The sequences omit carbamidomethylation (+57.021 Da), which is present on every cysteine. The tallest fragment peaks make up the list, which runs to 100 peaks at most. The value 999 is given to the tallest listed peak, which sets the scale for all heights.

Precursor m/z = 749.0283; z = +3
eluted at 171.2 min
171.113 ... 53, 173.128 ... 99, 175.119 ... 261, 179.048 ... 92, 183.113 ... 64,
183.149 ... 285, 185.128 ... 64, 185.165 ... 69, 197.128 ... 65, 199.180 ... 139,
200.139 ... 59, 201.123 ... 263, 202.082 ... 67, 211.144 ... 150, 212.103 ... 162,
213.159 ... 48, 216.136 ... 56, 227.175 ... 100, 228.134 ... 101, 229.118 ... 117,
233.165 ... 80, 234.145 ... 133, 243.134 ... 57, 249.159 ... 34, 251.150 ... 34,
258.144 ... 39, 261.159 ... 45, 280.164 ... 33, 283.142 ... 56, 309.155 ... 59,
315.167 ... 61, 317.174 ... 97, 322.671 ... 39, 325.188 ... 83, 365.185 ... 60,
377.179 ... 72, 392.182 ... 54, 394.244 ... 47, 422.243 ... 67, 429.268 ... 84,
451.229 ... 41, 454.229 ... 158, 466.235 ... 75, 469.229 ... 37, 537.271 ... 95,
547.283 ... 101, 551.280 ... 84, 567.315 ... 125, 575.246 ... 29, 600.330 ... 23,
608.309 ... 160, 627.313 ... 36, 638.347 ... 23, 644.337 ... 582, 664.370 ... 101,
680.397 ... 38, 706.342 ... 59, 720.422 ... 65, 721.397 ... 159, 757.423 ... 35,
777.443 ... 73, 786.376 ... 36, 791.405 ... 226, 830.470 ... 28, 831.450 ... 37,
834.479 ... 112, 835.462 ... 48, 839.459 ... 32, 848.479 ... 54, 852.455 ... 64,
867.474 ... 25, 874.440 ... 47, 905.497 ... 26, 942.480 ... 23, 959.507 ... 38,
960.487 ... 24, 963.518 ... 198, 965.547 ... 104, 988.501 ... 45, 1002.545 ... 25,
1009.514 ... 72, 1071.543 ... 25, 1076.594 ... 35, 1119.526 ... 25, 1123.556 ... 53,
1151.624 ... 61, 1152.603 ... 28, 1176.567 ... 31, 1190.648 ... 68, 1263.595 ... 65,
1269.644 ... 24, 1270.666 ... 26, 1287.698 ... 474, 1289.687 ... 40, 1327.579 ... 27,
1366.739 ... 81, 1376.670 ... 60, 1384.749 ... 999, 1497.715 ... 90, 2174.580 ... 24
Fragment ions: 175.12 -> y1 +R, 377.18 -> y3 +SD, 547.28 -> y5 +GI, 644.34 -> y6 +P, 322.67 -> y6^2+, 791.41 -> y7 +F, 229.12 -> b2 +DL, 392.18 -> b3 +Y, 706.34 -> b6 +SNI, 627.31 -> y6-NH3, 874.44 -> y8-CH4SO, 1176.57 -> y12-CH4SO, 1263.60 -> y13-CH4SO, 575.25 -> b5-H2O, 988.50 -> b9-NH3, 201.12 -> a2, 202.08 -> internal SGG, 258.14 -> internal LSG, 315.17 -> internal SNI
Suggested sequence: DLYSNIVLSGGSTM(ox)FPGISDR (prob. 0.90)
Modifications: oxidation on M14
Formula: C97H153N25O34S
Calculated monoisotopic mass: 2244.0732 Da
Precursor error: -4.5 ppm
Neutral mass: 2244.063 Da
Residues the ladder does not order: D1-L2, S4-I6, V7-M14, G17-I18, S19-D20
Looks chimeric with: LPPNIEIIAATMSK (2+), giving 211.14 -> b2, 234.15 -> y2, 365.19 -> y3, 422.24 -> b4, 466.24 -> y4, 537.27 -> y5, 608.31 -> y6, 664.37 -> b6, 834.48 -> y8, 963.52 -> y9, 1190.65 -> y11, 1287.70 -> y12, 1384.75 -> y13

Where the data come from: Species sampled: Schistosoma mansoni. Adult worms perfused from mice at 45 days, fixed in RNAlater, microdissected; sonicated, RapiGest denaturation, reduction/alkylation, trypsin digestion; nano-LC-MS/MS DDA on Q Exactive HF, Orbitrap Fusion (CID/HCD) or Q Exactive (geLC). Experimental condition: material: male posterior third (back end); time: adult, 45 days after mouse infection; sex: male. The proteins were cleaved with trypsin.